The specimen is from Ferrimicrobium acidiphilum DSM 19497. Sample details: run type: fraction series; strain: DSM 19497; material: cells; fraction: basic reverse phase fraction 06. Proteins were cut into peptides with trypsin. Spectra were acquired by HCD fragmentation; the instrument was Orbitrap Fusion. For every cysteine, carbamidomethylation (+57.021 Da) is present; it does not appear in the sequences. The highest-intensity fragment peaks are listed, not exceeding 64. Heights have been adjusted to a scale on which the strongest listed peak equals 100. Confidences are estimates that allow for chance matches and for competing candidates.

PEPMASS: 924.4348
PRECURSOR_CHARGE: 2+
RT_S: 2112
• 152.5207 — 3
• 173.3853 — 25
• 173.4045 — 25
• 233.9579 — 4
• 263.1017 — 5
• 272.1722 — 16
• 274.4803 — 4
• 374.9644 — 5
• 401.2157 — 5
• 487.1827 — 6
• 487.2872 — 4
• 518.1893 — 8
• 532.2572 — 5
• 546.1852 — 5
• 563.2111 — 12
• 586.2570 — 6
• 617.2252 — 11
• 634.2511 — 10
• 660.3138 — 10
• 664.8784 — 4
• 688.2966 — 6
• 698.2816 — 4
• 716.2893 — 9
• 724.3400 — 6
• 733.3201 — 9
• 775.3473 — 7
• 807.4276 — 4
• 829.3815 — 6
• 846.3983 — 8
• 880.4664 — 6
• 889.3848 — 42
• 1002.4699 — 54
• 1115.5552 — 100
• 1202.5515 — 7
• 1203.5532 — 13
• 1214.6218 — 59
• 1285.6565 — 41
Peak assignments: y2 at 272.1722; y3 at 401.2157; y4 at 532.2572; y5 at 660.3138; y6 at 775.3473; y7 at 889.3848; y8 at 1002.4699; y9 at 1115.5552; y10 at 1214.6218; y11 at 1285.6565; b2 at 263.1017; b5 at 563.2111; b6 at 634.2511; b7 at 733.3201; b8 at 846.3983; b5-17 at 546.1852; b6-17 at 617.2252; b7-17 at 716.2893; b8-17 at 829.3815
Sequence: FDDNAAVLINDQMQ(deam)PR, 98%
Calculated mass: 1846.8520 Da
Precursor error: +1.7 ppm
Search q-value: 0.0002
Order not shown by the fragments: F1-D2, D3-A5, P15-R16